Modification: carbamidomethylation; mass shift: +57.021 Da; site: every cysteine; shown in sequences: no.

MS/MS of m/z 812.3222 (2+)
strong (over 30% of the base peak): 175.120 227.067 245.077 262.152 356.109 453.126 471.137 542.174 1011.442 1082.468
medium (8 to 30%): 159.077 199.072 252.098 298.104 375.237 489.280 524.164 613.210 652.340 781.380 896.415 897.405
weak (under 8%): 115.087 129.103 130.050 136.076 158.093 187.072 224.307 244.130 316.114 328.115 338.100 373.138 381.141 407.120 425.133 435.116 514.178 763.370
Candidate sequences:
  [-17.0265]-QDEDAADDEYNISR | secure, 99%
Modifications: cyclisation to pyroglutamate on the N-terminus; Chemical formula: C65H94N18O31; Theoretical neutral mass: 1622.6332 Da; Error: -2.1 ppm; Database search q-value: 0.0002; Precursor neutral mass: 1622.630 Da
What each peak is:
| m/z | ion |
|---|---|
| 175.120 | y1 |
| 262.152 | y2 |
| 375.237 | y3 |
| 489.280 | y4 |
| 652.340 | y5 |
| 781.380 | y6 |
| 896.415 | y7 |
| 1011.442 | y8 |
| 1082.468 | y9 |
| 227.067 | b2 |
| 356.109 | b3 |
| 471.137 | b4 |
| 542.174 | b5 |
| 613.210 | b6 |
| 158.093 | y1-NH3 |
| 763.370 | y6-H2O |
| 338.100 | b3-H2O |
| 453.126 | b4-H2O |
| 524.164 | b5-H2O |
| 199.072 | a2 |
| 328.115 | a3 |
| 514.178 | a5 |
| 159.077 | int(DA-CO) |
| 187.072 | int(DA) |
| 245.077 | int(DE) |
| 298.104 | int(EDA-H2O) |
| 316.114 | int(EDA) |
| 373.138 | int(DAAD) |
| 136.076 | imm. Y |

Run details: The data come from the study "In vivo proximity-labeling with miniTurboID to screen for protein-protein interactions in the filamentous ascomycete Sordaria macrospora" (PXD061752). Organism: Sordaria macrospora. The protein sample was treated with trypsin for digestion. Mass spectrometer: Q Exactive HF. Peaks come from MaxQuant's processed lists, in which most multiply charged fragments are given as 1+.